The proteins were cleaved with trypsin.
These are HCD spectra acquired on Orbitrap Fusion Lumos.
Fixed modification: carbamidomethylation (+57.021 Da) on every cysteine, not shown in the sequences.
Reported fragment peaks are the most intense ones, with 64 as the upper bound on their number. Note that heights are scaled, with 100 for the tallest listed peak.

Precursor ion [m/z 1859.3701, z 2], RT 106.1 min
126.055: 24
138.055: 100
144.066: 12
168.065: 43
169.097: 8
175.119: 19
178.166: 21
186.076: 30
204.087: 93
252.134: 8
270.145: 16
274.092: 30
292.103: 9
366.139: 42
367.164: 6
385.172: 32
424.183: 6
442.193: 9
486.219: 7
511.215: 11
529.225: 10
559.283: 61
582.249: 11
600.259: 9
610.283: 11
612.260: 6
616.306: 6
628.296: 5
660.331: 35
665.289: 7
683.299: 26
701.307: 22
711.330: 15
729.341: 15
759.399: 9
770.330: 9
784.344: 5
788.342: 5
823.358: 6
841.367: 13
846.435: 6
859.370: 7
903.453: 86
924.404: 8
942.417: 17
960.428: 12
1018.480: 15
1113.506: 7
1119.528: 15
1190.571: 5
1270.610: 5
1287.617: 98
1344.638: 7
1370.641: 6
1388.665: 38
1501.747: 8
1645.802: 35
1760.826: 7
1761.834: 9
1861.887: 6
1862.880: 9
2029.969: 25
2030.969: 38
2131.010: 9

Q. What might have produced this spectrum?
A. {"SATPATDGSATPATDGSVTPATDGSITPATDGSVTPATDR": "confident"}

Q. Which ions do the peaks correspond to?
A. 169.097: int(PA) | 175.119: y1 | 252.134: int(ATP-H2O) | 270.145: int(ATP) | 385.172: int(PATD) | 442.193: int(PATDG) | 529.225: int(PATDGS) | 559.283: y5 | 660.331: y6 | 683.299: b8-H2O | 701.307: b8 | 759.399: y7 | 770.330: b9-H2O | 788.342: b9 | 841.367: b10-H2O | 846.435: y8 | 903.453: y9 | 942.417: b11-H2O | 960.428: b11 | 1018.480: y10 | 1119.528: y11 | 1190.571: y12 | 1287.617: y13 | 1388.665: y14 | 1501.747: y15 | 1645.802: y17 | 1760.826: y18 | 1761.834: y18 13C | 1861.887: y19 | 1862.880: y19 13C | 2029.969: y21 | 2030.969: y21 13C | 2131.010: y22

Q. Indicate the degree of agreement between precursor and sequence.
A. Calc. m/z 1859.3641, error +3.2 ppm.

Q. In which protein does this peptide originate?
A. CaM kinase-like vesicle-associated protein (CAMKV, Q8NCB2, Homo sapiens), residues 385 to 424 (other genes whose proteins hold it: 1).